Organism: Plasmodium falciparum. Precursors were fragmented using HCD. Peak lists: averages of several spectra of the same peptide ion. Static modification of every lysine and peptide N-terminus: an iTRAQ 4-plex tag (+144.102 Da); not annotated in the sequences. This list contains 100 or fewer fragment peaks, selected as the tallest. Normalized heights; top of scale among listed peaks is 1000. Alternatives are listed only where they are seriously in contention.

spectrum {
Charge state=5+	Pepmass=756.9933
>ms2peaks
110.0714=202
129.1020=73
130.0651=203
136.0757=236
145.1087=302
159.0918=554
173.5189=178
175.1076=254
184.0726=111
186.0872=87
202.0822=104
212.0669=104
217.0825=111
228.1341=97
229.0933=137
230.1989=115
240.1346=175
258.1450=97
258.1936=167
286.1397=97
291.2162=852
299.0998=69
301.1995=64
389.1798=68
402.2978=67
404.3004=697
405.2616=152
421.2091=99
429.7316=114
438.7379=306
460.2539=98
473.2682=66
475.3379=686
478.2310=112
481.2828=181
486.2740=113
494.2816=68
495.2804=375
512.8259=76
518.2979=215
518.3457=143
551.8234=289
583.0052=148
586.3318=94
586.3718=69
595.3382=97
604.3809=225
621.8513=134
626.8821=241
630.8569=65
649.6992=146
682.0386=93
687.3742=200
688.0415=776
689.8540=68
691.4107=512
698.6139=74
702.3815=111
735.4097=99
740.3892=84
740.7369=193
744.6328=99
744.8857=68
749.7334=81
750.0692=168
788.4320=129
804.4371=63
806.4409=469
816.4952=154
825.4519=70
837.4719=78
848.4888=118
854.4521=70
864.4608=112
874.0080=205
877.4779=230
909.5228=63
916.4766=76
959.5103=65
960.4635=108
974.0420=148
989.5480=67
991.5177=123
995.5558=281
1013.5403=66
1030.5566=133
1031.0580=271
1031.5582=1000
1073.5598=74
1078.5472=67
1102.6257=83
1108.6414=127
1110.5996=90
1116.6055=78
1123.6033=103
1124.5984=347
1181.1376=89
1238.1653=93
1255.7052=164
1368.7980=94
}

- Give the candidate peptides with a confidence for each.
  EDKNTILSAVKDAEDWLNNNSNADSEALK (confidence 0.99)

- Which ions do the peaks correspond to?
  145.11 is intact tag | 159.09 is Imm-W | 184.07 is NS-H2O internal | 186.09 is NA internal | 202.08 is NS internal | 217.08 is SE internal | 228.13 is LN internal | 229.09 is NN internal | 240.13 is SAV-H2O internal | 258.15 is SAV internal | 291.22 is y1 | 389.18 is b2 | 404.30 is y2 | 429.73 is b5-H2O++ | 438.74 is b5++ | 475.34 is y3 | 486.27 is b6-H2O++ | 495.28 is b6++ | 551.82 is b7++ | 583.01 is b12+++ | 586.33 is b8-H2O++ | 586.37 is y4-H2O | 595.34 is b8++ | 604.38 is y4 | 621.85 is b9-H2O++ | 630.86 is b9++ | 649.70 is b14+++ | 688.04 is b15+++ | 691.41 is y5 | 750.07 is b16+++ | 788.43 is y6-H2O | 806.44 is y6 | 816.50 is b11++ | 874.01 is b12++ | 877.48 is y7 | 909.52 is b13++ | 974.04 is b14++ | 989.55 is b6 | 991.52 is y8 | 1031.56 is b15++ | 1078.55 is y9 | 1124.60 is b16++ | 1181.14 is b17++ | 1238.17 is b18++

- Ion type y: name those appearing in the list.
  y1, y2, y3, y4, y5, y6, y7, y8 and y9.

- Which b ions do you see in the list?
  b2, b5, b6, b7, b8, b9, b11, b12, b13, b14, b15, b16, b17 and b18.